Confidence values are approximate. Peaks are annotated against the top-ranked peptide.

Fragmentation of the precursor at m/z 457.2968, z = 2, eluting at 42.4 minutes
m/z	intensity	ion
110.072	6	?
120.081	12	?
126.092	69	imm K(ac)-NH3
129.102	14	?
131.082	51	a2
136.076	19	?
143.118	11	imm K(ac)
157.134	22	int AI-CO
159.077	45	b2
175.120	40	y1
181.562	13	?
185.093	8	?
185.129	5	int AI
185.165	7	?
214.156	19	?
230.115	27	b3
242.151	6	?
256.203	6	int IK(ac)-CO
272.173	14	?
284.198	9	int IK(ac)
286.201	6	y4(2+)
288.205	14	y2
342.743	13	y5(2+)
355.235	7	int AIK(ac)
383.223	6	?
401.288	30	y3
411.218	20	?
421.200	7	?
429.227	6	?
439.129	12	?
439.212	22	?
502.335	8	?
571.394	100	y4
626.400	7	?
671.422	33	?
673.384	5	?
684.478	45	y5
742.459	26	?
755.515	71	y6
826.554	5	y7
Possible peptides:
1. SAAIK(ac)IIR	firm
PTMs: acetylation on K5; Chemical formula: C41H76N12O11; Mass error: +3.7 ppm; Intensity explained: 68%; Backbone bonds with an ion: 7 of 7; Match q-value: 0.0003; Protein: Carbamoyl phosphate synthase arginine-specific large chain (CPA2, P03965); Location: 285-292; Order not shown by the fragments: none

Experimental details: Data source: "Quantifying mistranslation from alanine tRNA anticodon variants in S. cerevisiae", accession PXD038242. The sample analysed here came from Saccharomyces cerevisiae. Experimental condition: material: cells; medium: medium lacking leucine and uracil. The digestion used trypsin. How were the spectra acquired? On Orbitrap Eclipse, using HCD.